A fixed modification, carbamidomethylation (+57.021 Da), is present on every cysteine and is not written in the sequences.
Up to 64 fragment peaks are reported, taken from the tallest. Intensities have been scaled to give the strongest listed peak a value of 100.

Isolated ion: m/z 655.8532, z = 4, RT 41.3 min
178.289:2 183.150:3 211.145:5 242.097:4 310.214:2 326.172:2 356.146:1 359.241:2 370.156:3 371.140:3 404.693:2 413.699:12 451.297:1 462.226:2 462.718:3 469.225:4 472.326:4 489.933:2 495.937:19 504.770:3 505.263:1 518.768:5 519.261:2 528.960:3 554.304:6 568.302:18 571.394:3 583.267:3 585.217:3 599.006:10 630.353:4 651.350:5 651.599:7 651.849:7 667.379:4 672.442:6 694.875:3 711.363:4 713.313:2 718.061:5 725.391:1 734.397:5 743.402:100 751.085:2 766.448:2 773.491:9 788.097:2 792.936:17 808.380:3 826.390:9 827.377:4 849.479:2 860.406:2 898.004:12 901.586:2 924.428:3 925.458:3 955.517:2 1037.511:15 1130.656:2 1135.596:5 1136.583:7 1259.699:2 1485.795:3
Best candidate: unidentified

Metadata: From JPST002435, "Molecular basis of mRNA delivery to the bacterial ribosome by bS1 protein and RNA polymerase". The sample originates from Escherichia coli. The sample: fraction: peptide SEC fraction 7. The proteins underwent trypsin digestion. Acquisition: HCD on Orbitrap Fusion Lumos.